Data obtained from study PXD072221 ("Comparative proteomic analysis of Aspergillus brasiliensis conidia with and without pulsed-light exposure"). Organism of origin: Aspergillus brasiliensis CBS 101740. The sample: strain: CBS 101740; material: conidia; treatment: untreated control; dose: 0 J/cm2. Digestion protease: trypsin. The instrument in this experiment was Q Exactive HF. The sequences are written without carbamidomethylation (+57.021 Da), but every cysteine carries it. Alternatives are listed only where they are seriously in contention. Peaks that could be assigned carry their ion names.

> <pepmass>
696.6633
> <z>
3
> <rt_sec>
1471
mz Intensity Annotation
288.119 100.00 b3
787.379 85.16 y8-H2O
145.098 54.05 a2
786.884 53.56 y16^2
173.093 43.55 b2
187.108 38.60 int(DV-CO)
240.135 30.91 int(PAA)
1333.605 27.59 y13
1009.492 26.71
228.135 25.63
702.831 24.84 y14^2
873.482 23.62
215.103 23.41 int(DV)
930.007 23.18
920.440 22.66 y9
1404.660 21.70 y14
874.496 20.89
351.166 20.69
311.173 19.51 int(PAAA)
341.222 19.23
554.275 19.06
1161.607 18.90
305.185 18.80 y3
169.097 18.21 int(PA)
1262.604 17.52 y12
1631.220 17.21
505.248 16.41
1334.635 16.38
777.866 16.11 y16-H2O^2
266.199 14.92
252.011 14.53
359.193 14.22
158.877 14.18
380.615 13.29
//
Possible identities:
#1 TADVEPAAAENVDDGAKEASK (very likely)
Mods: none
Precursor mass error: +1.2 ppm
Matched intensity: 66%
Cleavages seen: 8 of 20
Protein: RNA polymerase II degradation factor 1 (ASPBRDRAFT_117017, A0A1L9UWI9)
Species: Aspergillus brasiliensis